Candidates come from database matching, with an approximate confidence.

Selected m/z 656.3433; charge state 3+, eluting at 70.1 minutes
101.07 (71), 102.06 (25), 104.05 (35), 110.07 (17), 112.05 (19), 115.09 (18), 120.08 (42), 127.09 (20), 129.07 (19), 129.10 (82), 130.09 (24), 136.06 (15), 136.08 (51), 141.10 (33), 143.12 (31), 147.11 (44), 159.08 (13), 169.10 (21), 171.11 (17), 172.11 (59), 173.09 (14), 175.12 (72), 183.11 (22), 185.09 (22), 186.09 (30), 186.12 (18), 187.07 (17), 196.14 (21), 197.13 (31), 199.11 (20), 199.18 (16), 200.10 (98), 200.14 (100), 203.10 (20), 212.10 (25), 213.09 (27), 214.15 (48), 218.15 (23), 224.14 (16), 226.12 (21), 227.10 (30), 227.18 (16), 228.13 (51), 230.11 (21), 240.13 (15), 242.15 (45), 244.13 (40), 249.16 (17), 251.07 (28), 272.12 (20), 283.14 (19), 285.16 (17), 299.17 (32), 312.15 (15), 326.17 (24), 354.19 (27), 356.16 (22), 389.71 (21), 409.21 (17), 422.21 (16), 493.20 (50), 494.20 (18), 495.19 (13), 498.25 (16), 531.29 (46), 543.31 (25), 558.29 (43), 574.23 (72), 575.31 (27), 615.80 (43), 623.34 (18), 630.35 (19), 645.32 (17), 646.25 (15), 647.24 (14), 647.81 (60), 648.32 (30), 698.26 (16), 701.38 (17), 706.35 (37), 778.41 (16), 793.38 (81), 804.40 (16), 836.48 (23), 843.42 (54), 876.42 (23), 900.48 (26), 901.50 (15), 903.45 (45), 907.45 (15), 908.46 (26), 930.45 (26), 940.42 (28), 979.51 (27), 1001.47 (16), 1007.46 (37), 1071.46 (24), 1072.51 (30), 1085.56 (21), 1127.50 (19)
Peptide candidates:
#1 (cam)-AAVPEVTAVAASPTSPAEGGK (0.85)
Modifications: carbamidomethylation on the N-terminus | Chemical formula: C84H139N23O31 | Theoretical neutral mass: 1966.0007 Da | Matched intensity: 27% | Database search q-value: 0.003
Fragment ions:
m/z 101.07: a1+
m/z 102.06: imm(E)
m/z 129.07: b1+
m/z 129.10: y1-H2O+
m/z 130.09: y1-NH3+
m/z 147.11: y1+
m/z 172.11: a2+
m/z 186.12: y2-H2O+
m/z 200.10: b2+
m/z 212.10: AAS-H2O internal
m/z 230.11: AAS internal
m/z 242.15: AVA internal
m/z 244.13: y3-NH3+
m/z 299.17: b3+
m/z 326.17: VPE internal
m/z 422.21: y9++
m/z 558.29: y6+
m/z 645.32: y7+
m/z 778.41: b8-H2O+
m/z 843.42: y9+
m/z 930.45: y10+
m/z 1001.47: y11+

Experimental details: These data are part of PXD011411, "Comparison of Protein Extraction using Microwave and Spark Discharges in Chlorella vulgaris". The sample was obtained from Chlorella vulgaris. Experimental condition: material: whole cells; treatment: spark discharge; extract: pellet; time: directly processed. Enzymatic digestion was performed using trypsin. Note that the data were acquired on Q Exactive with HCD fragmentation.